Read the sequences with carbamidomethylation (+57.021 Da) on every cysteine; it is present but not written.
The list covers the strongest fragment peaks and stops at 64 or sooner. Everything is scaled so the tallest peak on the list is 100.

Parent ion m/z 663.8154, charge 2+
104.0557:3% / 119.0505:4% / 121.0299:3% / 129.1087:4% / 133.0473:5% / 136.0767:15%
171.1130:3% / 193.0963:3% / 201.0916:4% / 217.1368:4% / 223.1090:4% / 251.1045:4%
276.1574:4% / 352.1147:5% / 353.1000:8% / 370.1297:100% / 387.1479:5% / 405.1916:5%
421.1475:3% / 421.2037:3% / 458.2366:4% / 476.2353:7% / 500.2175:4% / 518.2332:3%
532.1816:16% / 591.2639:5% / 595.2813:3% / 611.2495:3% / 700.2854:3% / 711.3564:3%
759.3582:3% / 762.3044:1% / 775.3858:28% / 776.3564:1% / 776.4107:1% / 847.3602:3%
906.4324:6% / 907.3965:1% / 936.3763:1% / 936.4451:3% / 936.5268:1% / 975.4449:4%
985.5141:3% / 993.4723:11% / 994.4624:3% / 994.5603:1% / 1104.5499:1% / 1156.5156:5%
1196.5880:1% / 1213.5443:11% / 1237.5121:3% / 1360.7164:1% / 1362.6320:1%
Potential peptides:
1) IGYSMIADAEEK: 0.99
Calculated monoisotopic mass: 1325.6173 Da | Error: -0.8 ppm | Intensity explained: 33% | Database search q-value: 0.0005 | Residues whose order the peaks leave open: I6-A7, E11-K12
Matched peaks: y7 = 775.3858 | Imm-Y = 136.0767 | y11 = 1213.5443 | y9 = 993.4723 | y4 = 476.2353 | y8 = 906.4324 | y10 = 1156.5156 | y5 = 591.2639 | y3 = 405.1916 | y2 = 276.1574 | y9-H2O = 975.4449 | Imm-M = 104.0557 | b2 = 171.1130 | b4 = 421.2037

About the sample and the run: Organism: Cicer arietinum. Phosphoproteome study of chickpea seeds across three sequential developmental phases (nutrient synthesis, accumulation and utilization), spanning the photoheterotrophic developing seed to mature and germinating seeds. TiO2-enriched phosphopeptides from each phase were analysed in triplicate. The protein sample was treated with trypsin for digestion. The data come from TripleTOF 6600.